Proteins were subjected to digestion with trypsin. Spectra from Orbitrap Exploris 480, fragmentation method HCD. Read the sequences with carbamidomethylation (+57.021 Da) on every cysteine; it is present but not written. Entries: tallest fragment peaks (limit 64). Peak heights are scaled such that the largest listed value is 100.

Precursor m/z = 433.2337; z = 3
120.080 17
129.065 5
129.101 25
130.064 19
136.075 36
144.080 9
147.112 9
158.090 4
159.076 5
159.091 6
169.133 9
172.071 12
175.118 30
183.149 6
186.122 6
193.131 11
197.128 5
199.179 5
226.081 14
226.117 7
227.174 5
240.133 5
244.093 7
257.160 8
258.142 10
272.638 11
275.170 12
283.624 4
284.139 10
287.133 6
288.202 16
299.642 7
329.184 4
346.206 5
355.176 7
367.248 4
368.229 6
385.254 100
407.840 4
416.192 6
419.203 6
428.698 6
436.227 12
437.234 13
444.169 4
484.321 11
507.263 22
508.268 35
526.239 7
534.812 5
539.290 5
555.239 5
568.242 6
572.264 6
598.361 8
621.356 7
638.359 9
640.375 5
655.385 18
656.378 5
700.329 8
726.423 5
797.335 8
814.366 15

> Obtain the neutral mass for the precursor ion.
Neutral mass: 1296.679 Da; formula: (m/z − 1.00728) × 3.

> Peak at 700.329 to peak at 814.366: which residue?
The residue matching the gap of 114.037 is asparagine (N), residue mass 114.043.

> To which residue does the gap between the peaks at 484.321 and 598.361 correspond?
gap=114.040; residue=asparagine (N); residue mass=114.043

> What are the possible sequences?
KCPWAGNVPIR (0.99)

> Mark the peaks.
mz,ion
385.254,y3
175.118,y1
655.385,y6
288.202,y2
814.366,b7
193.131,y3(2+)
484.321,y4
638.359,y6-NH3
797.335,b7-NH3
700.329,b6
598.361,y5
355.176,int. PWA
526.239,int. PWAGN
368.229,y3-NH3
159.091,W immonium
572.264,b4
726.423,y7
555.239,b4-NH3
444.169,int. CPW
158.090,y1-NH3